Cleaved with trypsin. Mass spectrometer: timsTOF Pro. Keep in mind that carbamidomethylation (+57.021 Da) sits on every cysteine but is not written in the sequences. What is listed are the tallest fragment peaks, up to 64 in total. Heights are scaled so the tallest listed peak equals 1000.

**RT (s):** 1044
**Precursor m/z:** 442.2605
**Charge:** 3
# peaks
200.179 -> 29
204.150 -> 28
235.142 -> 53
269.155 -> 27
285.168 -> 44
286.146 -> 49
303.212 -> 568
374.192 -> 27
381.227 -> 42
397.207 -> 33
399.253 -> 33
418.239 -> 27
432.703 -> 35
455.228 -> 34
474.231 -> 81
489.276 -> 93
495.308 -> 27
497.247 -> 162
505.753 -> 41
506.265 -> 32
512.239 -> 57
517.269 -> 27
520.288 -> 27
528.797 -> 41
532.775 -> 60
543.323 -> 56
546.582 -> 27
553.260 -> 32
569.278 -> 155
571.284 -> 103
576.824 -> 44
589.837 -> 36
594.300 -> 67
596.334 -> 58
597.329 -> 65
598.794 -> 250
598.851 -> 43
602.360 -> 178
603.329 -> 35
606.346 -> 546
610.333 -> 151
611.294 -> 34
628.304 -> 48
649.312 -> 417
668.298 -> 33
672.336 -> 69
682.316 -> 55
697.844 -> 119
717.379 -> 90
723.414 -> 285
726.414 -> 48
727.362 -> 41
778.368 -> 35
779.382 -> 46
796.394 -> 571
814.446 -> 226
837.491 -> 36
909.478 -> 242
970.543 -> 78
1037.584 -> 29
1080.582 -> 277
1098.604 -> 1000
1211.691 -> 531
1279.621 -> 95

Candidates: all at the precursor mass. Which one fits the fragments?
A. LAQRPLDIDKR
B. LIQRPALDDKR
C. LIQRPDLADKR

LIQRPDLADKR (C). Matched b and y fragment ions: 4 for A, 8 for B and 11 for C.

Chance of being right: 99%
Fragment annotation: 303.212: y2, 418.239: y3, 489.276: y4, 602.360: y5, 717.379: y6, 814.446: y7, 970.543: y8, 1098.604: y9, 1211.691: y10, 606.346: y10^2, 723.414: b6, 1080.582: y9-H2O, 597.329: y10-H2O^2, 285.168: QR internal, 397.207: PDLA internal, 497.247: QRPD internal, 512.239: PDLAD internal